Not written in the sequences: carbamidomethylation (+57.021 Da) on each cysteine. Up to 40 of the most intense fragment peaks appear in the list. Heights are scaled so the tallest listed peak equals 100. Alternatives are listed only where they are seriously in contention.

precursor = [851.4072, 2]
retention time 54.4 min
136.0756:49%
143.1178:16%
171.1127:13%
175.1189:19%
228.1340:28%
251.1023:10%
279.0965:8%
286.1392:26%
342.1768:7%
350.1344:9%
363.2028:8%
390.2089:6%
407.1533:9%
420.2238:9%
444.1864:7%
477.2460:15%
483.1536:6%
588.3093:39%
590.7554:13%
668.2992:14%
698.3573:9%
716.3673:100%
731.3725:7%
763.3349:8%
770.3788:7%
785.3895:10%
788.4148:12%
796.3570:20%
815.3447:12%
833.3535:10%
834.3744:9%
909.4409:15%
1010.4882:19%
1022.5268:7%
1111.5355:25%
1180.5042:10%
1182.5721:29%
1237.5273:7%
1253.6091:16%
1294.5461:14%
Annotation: 136.0756 immonium Y, 143.1178 a2+, 171.1127 b2+, 175.1189 y1+, 286.1392 b3+, 350.1344 DYA internal, 407.1533 NYE internal, 668.2992 y5+, 796.3570 y6+, 909.4409 y7+, 1010.4882 y8+, 1111.5355 y9+, 1182.5721 y10+, 1253.6091 y11+
Assignment: GIDYAATTIQSNYER (99%)
PTMs: none
Formula: C73H112N20O27
Theoretical neutral mass: 1700.8006 Da
Matched intensity: 42%
Cleavages seen: 10 of 14
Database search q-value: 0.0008
Cleavage: one end was not made by the enzyme
Residues whose order the peaks leave open: G1-I2, S11-E14

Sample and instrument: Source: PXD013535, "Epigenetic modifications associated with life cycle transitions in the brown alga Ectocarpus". The material is from Ectocarpus siliculosus. The sample: strain: Ec32; material: histones from isolated nuclei; extract: acid-extracted histones, SDS-PAGE gel band, protease digest. Digestion was done with trypsin. Run on Q Exactive HF-X, fragmented with HCD.